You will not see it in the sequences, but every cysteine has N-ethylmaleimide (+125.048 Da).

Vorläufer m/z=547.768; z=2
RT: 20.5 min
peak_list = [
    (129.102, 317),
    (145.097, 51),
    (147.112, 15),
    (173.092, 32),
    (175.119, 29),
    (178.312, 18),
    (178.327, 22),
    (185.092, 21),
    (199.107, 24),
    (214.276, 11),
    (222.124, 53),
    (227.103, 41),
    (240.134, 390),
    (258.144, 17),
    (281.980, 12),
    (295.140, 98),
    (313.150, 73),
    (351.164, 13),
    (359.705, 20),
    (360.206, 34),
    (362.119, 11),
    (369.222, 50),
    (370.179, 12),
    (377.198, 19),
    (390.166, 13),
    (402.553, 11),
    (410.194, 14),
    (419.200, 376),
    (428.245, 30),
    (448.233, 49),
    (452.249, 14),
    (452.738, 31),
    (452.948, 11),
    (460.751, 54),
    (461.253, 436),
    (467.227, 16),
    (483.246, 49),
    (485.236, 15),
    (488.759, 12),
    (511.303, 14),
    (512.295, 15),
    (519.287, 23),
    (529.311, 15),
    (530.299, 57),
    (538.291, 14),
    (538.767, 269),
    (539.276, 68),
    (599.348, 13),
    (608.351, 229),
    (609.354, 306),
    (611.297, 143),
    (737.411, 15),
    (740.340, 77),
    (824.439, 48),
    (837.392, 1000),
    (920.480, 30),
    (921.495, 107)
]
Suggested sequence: EKPEYAMAR
Confidence in the match: near certain
Modified residues: none; Calculated mass: 1093.5226 Da; Observed mass: 1093.521 Da
Peak annotations: 837.39 -> y7; 240.13 -> b2-H2O; 419.20 -> y7++; 538.77 -> parent-H2O++; 611.30 -> y5; 740.34 -> y6; 448.23 -> y4; 483.25 -> y8++; 227.10 -> PE internal; 175.12 -> y1; 199.11 -> PE-CO internal; 377.20 -> y3; 258.14 -> b2; 410.19 -> y7-H2O++; 390.17 -> PEY internal; 351.16 -> b6-NH3++

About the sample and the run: The study covers Yarrowia lipolytica and Rhodotorula toruloides. Sample details: strain: IFO0880; material: cells; method: label-free data-dependent acquisition, Orbitrap Fusion Lumos. The protein sample was treated with trypsin for digestion. The fragments were produced by HCD.